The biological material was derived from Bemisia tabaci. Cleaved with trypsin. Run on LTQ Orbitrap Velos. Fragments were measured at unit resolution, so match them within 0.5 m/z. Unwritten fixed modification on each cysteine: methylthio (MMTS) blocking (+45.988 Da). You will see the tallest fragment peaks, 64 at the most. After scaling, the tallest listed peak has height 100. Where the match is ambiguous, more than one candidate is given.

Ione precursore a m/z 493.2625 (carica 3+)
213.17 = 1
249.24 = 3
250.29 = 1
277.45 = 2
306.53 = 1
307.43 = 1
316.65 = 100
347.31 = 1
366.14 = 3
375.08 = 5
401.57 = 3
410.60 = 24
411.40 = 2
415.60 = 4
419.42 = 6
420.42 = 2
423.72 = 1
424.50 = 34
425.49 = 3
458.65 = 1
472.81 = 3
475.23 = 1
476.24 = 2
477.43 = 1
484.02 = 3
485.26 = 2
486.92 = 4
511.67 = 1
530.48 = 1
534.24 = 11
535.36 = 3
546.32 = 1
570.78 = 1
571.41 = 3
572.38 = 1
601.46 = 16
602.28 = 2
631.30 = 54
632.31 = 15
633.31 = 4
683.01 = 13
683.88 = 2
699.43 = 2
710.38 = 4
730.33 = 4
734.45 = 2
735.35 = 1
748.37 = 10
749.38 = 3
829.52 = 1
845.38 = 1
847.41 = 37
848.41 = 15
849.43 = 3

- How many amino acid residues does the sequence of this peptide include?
  The peptide has 12 residues.

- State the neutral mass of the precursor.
  1476.766 Da, from (m/z − 1.00728) × 3.

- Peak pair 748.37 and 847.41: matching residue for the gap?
  The interval measures 99.04 and matches valine (V), residue mass 99.07.

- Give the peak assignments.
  {"534.24": "y4", "631.30": "y5", "601.46": "y10^2", "683.01": "y11^2", "748.37": "b6", "847.41": "b7", "424.50": "b7^2", "472.81": "b8^2", "535.36": "y4+i", "632.31": "y5+i", "749.38": "b6+i", "848.41": "b7+i"}

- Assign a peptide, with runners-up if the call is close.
  IYKVEDVPDLMR (99%)

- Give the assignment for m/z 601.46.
  What appears at m/z 601.46 is y10^2, namely the last 10 residues (KVEDVPDLMR), charge 2+.

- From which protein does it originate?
  NADH dehydrogenase [ubiquinone] 1 beta subcomplex subunit 3 (BEMITA_LOCUS7856, A0A9P0A8P6), residues 29 to 40.